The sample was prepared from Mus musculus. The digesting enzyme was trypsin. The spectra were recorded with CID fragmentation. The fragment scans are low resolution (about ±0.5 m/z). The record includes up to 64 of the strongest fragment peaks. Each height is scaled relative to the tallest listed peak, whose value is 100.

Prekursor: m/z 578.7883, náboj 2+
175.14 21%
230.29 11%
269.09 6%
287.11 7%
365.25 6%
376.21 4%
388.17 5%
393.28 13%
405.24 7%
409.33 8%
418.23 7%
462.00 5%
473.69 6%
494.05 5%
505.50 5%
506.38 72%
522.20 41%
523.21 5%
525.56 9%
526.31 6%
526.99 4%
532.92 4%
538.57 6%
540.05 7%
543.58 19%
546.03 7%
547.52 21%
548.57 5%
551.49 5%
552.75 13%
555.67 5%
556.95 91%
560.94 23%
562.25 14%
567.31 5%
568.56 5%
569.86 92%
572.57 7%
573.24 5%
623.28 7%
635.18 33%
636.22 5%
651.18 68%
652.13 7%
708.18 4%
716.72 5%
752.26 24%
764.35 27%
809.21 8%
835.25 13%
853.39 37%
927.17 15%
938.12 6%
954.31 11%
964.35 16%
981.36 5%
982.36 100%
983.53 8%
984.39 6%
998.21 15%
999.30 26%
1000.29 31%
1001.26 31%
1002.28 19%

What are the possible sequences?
{"[TMT6plex]-YEETTER": "99%"}

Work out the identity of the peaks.
- 175.14: y1
- 405.24: y3
- 506.38: y4
- 635.18: y5
- 764.35: y6
- 393.28: b1
- 522.20: b2
- 651.18: b3
- 752.26: b4
- 853.39: b5
- 982.36: b6
- 287.11: y2-NH3
- 388.17: y3-NH3
- 835.25: b5-H2O
- 964.35: b6-H2O
- 365.25: a1
- 623.28: a3
- 569.86: p-H2O++
- 523.21: b2 isotope
- 636.22: y5 isotope
- 652.13: b3 isotope
- 983.53: b6 isotope

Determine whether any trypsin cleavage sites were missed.
It has none.

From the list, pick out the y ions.
y1, y3, y4, y5 and y6.

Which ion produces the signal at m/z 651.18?
The peak at m/z 651.18 is the ion b3, which here means the first 3 residues (YEE), charge 1+.

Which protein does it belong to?
Kelch-like protein 42 (Klhl42, Q8BFQ9), residues 210 to 216.